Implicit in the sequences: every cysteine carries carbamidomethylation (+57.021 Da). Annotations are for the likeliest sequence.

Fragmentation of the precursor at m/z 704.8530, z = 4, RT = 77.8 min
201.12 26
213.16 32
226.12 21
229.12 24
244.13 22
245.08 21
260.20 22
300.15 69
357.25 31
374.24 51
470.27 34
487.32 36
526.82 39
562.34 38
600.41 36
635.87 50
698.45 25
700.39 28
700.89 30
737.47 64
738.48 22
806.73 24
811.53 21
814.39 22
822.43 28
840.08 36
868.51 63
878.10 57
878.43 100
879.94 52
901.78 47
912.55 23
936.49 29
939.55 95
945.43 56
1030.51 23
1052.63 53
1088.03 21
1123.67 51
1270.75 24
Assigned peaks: 878.43 y23 3+ isotope | 939.55 y8 | 300.15 b3 | 737.47 y6 | 868.51 y7 | 878.10 y23 3+ | 945.43 b9 | 1052.63 y9 | 879.94 y15 2+ | 374.24 y3 | 1123.67 y10 | 635.87 y11 2+ | 901.78 y24 3+ | 526.82 y9 2+ | 562.34 y10 2+ | 600.41 y5 | 487.32 y4 | 470.27 y8 2+ | 700.89 y12 2+ isotope | 936.49 y16 2+ | 700.39 y12 2+ | 822.43 y14 2+ | 201.12 internal LD-CO | 806.73 y21 3+ | 1270.75 y11 | 229.12 internal LD | 1030.51 y18 2+ | 260.20 y2 | 244.13 internal DK | 814.39 b8 | 1088.03 y19 2+ | 245.08 internal DE
Potential peptides:
  LADVDKDGMLDDEEFALAMHLINIK, probability 0.99
Calculated monoisotopic mass: 2815.3772 Da | Intensity explained: 86% | Bonds covered: 21 of 24 | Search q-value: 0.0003 | Protein match: Achaete scute target 1 (PSYICH_LOCUS4680, A0A9P0CJ58) | Residues: 503-527 | Taxon: Psylliodes chrysocephalus

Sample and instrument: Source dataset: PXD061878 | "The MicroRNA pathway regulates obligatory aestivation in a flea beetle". Species of origin: Psylliodes chrysocephalus. Experimental condition: material: whole body, adult females (pool of 4). Protease: trypsin. The measurements used Q Exactive as the mass spectrometer and HCD for fragmentation.